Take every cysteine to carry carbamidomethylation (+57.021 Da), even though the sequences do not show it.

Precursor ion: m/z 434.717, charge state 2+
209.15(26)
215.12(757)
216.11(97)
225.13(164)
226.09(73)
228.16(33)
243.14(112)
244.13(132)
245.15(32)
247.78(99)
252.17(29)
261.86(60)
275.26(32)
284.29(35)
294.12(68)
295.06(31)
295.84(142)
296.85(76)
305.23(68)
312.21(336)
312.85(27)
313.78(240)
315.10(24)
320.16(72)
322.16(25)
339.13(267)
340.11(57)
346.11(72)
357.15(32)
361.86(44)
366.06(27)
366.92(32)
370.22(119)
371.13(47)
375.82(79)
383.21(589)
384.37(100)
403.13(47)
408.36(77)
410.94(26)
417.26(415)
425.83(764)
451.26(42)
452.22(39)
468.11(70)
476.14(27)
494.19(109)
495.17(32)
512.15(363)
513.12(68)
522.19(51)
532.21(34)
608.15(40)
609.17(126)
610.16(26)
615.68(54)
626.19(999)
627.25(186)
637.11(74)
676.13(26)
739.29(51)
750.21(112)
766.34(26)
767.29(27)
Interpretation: ELNEAHR 0.98
Calculated mass: 867.4199 Da | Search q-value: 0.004 | Taxon: Bacillus subtilis | Precursor neutral mass: 867.419 Da
Interpreted peaks: 626.19: y5 | 425.83: precursor-H2O++ | 215.12: a2 | 383.21: y3 | 512.15: y4 | 312.21: y2 | 339.13: b3-H2O | 313.78: y5++ | 627.25: y5 M+1 | 225.13: b2-H2O | 609.17: y5-NH3 | 370.22: y6++ | 243.14: b2 | 494.19: y4-H2O | 384.37: y3 M+1 | 247.78: y4-H2O++ | 468.11: b4-H2O | 294.12: y2-H2O | 513.12: y4 M+1 | 739.29: y6 | 357.15: b3 | 610.16: y5-NH3 M+1

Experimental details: Sample origin: Bacillus subtilis subsp. subtilis NCIB 3610 = ATCC 6051 = DSM 10. The sample: strain: NCIB 3610; material: pellicle biofilm cells; time: 28 h. Digestion protease: trypsin. The fragmentation method was HCD. Fragment tolerance: 0.5 m/z.